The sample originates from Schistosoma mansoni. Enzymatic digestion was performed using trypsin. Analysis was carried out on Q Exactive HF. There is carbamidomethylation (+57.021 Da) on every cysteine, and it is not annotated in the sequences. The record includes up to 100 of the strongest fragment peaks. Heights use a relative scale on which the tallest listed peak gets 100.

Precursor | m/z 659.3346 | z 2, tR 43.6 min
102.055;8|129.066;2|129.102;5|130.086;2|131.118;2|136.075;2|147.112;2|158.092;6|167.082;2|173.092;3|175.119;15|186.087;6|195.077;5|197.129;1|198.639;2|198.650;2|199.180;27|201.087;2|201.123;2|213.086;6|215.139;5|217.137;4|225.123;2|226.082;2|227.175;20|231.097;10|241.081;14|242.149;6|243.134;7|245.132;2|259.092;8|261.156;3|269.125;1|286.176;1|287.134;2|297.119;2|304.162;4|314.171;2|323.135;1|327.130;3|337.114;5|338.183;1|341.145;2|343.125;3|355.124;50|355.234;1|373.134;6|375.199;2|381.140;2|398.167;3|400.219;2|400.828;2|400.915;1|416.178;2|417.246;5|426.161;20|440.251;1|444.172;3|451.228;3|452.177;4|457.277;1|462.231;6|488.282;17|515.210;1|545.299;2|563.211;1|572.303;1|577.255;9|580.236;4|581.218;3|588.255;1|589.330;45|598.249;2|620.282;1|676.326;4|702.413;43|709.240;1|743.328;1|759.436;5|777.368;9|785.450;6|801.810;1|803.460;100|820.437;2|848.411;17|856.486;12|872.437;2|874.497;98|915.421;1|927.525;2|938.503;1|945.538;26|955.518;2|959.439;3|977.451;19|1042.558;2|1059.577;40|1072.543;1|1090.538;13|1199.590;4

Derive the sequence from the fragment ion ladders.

The 2+ precursor at m/z 659.3346 corresponds to a neutral mass of 1316.655 Da.

y series | from C-terminus | start H2O + H+ (19.018):
y1 175.119: +156.101 = R
y2 304.162: +129.043 = E
y3 417.246: +113.084 = L/I
y4 488.282: +71.036 = A
y5 589.330: +101.048 = T
y6 702.413: +113.083 = L/I
y7 803.460: +101.047 = T
y8 874.497: +71.037 = A
y9 945.538: +71.041 = A
y10 1059.577: +114.039 = N
What is left from the last y ion to MH+: 258.08 = maybe E + E

b-ion series, N-terminus onward, starting at 1.007 (a proton):
b2 259.092: +258.085 = maybe E + E
b3 373.134: +114.042 = N
b4 444.172: +71.038 = A
b5 515.210: +71.038 = A

These steps get as far as [gap 258.085]NAATLTALER, leaving the gaps open. Any L could be I.

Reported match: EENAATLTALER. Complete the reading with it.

- EE: calculated 258.085, observed 258.085
The whole peptide comes to 1316.657 Da, against 1316.655 measured.

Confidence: high, 99%
Labelled peaks: 102.055 a1, 158.092 y1-NH3, 173.092 int(AT), 175.119 y1, 186.087 int(NA), 197.129 int(TL-H2O), 215.139 int(TL), 225.123 int(LE-H2O), 231.097 a2, 241.081 b2-H2O, 243.134 int(LE), 259.092 b2, 286.176 int(ATL), 287.134 y2-NH3, 304.162 y2, 314.171 int(ALE), 355.124 b3-H2O, 373.134 b3, 400.219 y3-NH3, 416.178 a4, 417.246 y3, 426.161 b4-H2O, 444.172 b4, 488.282 y4, 515.210 b5, 572.303 y5-NH3, 589.330 y5, 598.249 b6-H2O, 702.413 y6, 785.450 y7-H2O, 803.460 y7, 856.486 y8-H2O, 874.497 y8, 927.525 y9-H2O, 945.538 y9, 1042.558 y10-NH3, 1059.577 y10